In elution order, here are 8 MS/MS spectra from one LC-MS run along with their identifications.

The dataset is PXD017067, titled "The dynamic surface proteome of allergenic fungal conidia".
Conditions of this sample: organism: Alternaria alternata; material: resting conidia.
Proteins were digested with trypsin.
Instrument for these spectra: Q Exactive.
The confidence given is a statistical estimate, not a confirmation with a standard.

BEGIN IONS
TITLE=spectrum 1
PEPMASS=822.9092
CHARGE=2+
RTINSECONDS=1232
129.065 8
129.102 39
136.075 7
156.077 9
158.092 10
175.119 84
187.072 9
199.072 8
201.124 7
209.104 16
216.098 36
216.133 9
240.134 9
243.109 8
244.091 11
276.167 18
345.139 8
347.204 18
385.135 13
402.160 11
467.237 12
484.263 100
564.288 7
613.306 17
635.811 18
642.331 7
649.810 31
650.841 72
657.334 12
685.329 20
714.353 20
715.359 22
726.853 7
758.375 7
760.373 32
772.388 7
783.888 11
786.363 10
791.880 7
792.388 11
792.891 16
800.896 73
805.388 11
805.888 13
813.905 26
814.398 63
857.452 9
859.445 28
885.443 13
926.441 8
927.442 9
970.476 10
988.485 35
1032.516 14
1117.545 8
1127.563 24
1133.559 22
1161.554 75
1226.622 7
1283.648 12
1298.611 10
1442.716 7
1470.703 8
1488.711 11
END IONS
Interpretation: TNEGVREVFEHATR, 99%
Peaks accounted for: y1 +R = 175.119 | y2 +T = 276.167 | y3 +A = 347.204 | y4 +H = 484.263 | y5 +E = 613.306 | y6 +F = 760.373 | y7 +V = 859.445 | y8 +E = 988.485 | y11²⁺ +GVR = 650.841 | y12²⁺ +E = 715.359 | y13²⁺ +N = 772.388 | b2 +TN = 216.098 | b3 +E = 345.139 | b4 +G = 402.160 | b6 +VR = 657.334 | b8 +EV = 885.443 | b9 +F = 1032.516 | b10 +E = 1161.554 | b11 +H = 1298.611 | b11²⁺ = 649.810 | b12²⁺ +A = 685.329 | b13 +T = 1470.703 | y1-NH3 = 158.092 | y4-NH3 = 467.237 | y8-H2O = 970.476 | y9-NH3 = 1127.563 | y9-NH3²⁺ = 564.288 | y10-NH3 = 1226.622 | y11-NH3 = 1283.648 | y11-NH3²⁺ = 642.331 | b2-NH3 = 199.072 | b4-NH3 = 385.135 | b13-H2O²⁺ = 726.853 | a8 = 857.452 | a10 = 1133.559 | parent-H2O²⁺ = 813.905 | parent-NH3²⁺ = 814.398 | internal-EG = 187.072 | internal-HA = 209.104 | internal-NE = 244.091

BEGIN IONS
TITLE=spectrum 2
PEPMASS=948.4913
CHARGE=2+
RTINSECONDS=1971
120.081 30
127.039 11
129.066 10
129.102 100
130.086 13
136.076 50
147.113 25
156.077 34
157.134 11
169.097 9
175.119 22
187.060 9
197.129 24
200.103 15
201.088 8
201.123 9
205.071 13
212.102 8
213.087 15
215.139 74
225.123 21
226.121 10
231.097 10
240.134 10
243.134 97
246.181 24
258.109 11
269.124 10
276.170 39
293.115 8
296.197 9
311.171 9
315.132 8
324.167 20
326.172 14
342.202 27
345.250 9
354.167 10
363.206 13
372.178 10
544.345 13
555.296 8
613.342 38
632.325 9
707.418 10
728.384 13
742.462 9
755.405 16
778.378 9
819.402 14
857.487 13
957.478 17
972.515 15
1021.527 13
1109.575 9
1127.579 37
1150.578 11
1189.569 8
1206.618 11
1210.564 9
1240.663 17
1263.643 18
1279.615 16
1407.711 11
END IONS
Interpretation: ELVFKEEGQEYAQVVK, 99%
Peaks accounted for: y1 +K = 147.113 | y2 +V = 246.181 | y3 +V = 345.250 | y5 +AQ = 544.345 | y9 = 1021.527 | y10 +E = 1150.578 | y11 +E = 1279.615 | y12 +K = 1407.711 | b2 +EL = 243.134 | b3 +V = 342.202 | b10 = 1189.569 | y1-H2O = 129.102 | y1-NH3 = 130.086 | b2-H2O = 225.123 | a2 = 215.139 | internal-EGQ = 315.132 | imm F = 120.081 | imm Y = 136.076

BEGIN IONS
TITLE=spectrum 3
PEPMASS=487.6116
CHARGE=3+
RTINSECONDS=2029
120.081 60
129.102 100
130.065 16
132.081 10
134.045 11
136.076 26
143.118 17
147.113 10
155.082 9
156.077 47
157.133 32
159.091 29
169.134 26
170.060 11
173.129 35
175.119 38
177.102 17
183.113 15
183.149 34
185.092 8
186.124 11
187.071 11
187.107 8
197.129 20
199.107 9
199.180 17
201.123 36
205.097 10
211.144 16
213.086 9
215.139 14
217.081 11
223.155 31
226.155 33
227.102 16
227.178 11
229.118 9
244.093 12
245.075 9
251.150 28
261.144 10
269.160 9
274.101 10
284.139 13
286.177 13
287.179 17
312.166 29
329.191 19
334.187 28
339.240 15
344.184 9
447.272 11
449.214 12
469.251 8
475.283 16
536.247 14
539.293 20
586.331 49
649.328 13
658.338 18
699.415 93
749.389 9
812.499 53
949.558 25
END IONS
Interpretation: LSDPVHIIVGTPGR, 99%
Peaks accounted for: y1 +R = 175.119 | y3 +PG = 329.191 | y6 +VGT = 586.331 | y7 +I = 699.415 | y8 +I = 812.499 | y9 +H = 949.558 | y9²⁺ = 475.283 | b2 +LS = 201.123 | b6 = 649.328 | y3-NH3 = 312.166 | y5-H2O = 469.251 | b2-H2O = 183.113 | a2 = 173.129 | internal-PVH = 334.187 | internal-PVHI = 447.272 | internal-DPVH = 449.214

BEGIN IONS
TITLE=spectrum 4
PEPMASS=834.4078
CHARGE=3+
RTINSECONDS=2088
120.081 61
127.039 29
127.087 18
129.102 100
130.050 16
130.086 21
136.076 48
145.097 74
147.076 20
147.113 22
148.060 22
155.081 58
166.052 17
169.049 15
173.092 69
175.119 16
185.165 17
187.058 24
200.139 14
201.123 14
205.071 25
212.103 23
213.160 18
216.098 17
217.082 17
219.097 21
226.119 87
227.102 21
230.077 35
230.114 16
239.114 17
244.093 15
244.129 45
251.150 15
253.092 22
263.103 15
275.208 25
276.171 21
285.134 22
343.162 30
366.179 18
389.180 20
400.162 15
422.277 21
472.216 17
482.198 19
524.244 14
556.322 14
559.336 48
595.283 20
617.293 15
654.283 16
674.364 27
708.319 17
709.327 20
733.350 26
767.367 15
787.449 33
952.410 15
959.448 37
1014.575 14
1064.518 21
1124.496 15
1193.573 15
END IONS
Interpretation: ATAGDTHLGGQDFDTNLLDHFKK, 99%
Peaks accounted for: y1 +K = 147.113 | y2 +K = 275.208 | y3 +F = 422.277 | y4 +H = 559.336 | y5 +D = 674.364 | y6 +L = 787.449 | y8 +NL = 1014.575 | b2 +AT = 173.092 | b3 +A = 244.129 | b7 = 654.283 | b8 +L = 767.367 | b12 = 1124.496 | y1-H2O = 129.102 | y1-NH3 = 130.086 | b2-H2O = 155.081 | b3-H2O = 226.119 | a2 = 145.097 | internal-TAG-H2O = 212.103 | internal-TAG = 230.114 | internal-AGD = 244.093 | internal-LDH = 366.179 | internal-DHF = 400.162 | imm F = 120.081

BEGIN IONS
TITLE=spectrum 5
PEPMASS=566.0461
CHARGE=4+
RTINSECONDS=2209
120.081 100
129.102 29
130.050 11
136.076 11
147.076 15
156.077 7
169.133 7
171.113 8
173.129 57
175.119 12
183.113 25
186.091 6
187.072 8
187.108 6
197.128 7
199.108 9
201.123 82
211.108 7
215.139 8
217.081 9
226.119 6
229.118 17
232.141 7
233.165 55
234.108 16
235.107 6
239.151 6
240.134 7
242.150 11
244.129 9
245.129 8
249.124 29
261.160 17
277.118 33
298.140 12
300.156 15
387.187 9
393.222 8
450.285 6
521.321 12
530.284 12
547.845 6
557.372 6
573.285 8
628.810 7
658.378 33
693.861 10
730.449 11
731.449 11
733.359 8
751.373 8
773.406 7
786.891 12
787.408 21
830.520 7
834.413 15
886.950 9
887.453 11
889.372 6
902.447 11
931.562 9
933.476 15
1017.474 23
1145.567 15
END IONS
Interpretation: IFEVSLADLQKDEDHAFRK, 99%
Peaks accounted for: y3 +FRK = 450.285 | y4 +A = 521.321 | y5 +H = 658.378 | y6 +D = 773.406 | y7 +E = 902.447 | y8 +D = 1017.474 | y9 +K = 1145.567 | y9²⁺ = 573.285 | y11²⁺ +LQ = 693.861 | y12²⁺ +D = 751.373 | y13²⁺ +A = 786.891 | y15²⁺ +SL = 886.950 | b2 +IF = 261.160 | y1-H2O = 129.102 | y10-NH3²⁺ = 628.810 | a2 = 233.165 | internal-LAD = 300.156 | internal-SLAD = 387.187 | imm F = 120.081 | y15²⁺ M+1 = 887.453

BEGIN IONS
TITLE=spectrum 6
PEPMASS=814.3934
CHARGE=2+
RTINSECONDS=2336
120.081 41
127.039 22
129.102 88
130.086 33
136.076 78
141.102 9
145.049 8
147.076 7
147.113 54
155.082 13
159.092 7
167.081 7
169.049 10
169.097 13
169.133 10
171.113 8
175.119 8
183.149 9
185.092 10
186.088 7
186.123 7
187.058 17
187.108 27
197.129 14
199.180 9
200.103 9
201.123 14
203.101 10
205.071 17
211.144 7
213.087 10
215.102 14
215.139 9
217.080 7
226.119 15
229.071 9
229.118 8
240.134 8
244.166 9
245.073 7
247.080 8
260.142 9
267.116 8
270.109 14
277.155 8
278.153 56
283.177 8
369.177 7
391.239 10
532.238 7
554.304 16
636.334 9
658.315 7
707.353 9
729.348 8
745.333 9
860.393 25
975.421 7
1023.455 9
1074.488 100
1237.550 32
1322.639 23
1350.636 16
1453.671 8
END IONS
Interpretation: VDMAGRDLTDYLMK, 90%
Peaks accounted for: y1 +K = 147.113 | y2 +M = 278.153 | y3 +L = 391.239 | y4 +Y = 554.304 | y12²⁺ = 707.353 | b2 +VD = 215.102 | b7 = 745.333 | b10 +LTD = 1074.488 | b11 +Y = 1237.550 | b12 +L = 1350.636 | y1-H2O = 129.102 | y1-NH3 = 130.086 | y2-H2O = 260.142 | a2 = 187.108 | a12 = 1322.639 | internal-LT-H2O = 197.129 | internal-DL-CO = 201.123 | internal-LT = 215.139 | internal-TD = 217.080 | internal-DL = 229.118 | internal-YL = 277.155 | imm Y = 136.076

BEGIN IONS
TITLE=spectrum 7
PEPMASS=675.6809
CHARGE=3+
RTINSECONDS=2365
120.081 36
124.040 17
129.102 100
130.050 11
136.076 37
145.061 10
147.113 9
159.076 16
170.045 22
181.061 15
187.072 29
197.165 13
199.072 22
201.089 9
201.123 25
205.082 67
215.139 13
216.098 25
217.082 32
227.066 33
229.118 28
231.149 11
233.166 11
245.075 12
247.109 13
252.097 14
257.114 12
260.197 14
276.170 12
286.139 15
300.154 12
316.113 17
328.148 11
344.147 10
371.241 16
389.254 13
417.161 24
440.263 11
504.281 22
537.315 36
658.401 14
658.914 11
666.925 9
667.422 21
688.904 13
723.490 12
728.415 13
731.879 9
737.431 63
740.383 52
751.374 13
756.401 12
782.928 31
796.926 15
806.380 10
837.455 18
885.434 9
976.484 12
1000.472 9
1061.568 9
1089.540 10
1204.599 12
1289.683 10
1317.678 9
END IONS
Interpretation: KFLDGLYVSERGNIVEDA, 90%
Peaks accounted for: y2 +DA = 205.082 | b2 +KF = 276.170 | b3 +L = 389.254 | b4 +D = 504.281 | b7 +GLY = 837.455 | b13²⁺ = 740.383 | b14²⁺ +I = 796.926 | y2-H2O = 187.072 | y3-H2O = 316.113 | b3-H2O = 371.241 | internal-LDG = 286.139 | internal-VED = 344.147 | imm F = 120.081 | imm Y = 136.076

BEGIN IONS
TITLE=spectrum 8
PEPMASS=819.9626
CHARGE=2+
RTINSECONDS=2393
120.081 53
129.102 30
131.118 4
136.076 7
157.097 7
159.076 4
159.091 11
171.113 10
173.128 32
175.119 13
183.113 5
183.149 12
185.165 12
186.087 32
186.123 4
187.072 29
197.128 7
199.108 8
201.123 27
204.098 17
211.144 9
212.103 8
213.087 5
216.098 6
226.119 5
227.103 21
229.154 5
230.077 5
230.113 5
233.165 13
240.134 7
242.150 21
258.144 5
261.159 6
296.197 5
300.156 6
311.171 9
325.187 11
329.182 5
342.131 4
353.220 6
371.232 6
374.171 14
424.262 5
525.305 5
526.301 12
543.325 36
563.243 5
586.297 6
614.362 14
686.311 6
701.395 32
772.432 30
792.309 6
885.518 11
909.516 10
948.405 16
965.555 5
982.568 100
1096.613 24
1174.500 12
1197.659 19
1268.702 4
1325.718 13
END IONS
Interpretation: SILGATNPLASAPGTIR, 99%
Peaks accounted for: y1 +R = 175.119 | y5 = 543.325 | y6 +A = 614.362 | y7 +S = 701.395 | y8 +A = 772.432 | y9 +L = 885.518 | y10 +P = 982.568 | y12 +TN = 1197.659 | y13 +A = 1268.702 | y14 +G = 1325.718 | b2 +SI = 201.123 | b4 +LG = 371.232 | y5-NH3 = 526.301 | b2-H2O = 183.113 | b3-H2O = 296.197 | b4-H2O = 353.220 | b6-H2O = 525.305 | a2 = 173.128 | internal-AS = 159.076 | internal-LG = 171.113 | internal-PL-CO = 183.149 | internal-PL = 211.144 | internal-NP = 212.103 | internal-TN = 216.098 | internal-APG = 226.119 | internal-GAT = 230.113 | internal-LGA = 242.150 | internal-NPL = 325.187